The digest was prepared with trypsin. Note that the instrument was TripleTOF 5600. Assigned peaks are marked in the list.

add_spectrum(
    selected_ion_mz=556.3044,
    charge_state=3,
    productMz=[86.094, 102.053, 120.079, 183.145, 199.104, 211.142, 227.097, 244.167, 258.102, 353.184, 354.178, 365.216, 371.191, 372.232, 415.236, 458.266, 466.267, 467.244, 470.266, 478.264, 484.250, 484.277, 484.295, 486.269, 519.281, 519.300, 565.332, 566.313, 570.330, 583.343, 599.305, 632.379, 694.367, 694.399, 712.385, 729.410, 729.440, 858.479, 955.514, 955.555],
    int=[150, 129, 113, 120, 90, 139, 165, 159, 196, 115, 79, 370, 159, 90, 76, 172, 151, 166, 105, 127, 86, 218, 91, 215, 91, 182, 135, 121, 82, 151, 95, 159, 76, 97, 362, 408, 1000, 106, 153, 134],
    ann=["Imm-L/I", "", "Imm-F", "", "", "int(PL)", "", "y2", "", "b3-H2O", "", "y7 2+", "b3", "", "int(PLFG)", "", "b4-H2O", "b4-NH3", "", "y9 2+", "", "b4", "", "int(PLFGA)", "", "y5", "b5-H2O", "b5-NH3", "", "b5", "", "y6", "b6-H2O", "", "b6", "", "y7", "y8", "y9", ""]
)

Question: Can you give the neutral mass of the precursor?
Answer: Applying (m/z − 1.00728) × 3 yields 1665.891 Da.

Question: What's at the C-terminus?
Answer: Lysine (K).

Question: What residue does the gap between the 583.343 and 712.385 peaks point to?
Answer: A residue mass of 129.043, that of glutamate (E), matches the observed gap of 129.042.

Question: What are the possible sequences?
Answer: QEILVEPEPLFGAPK (99%)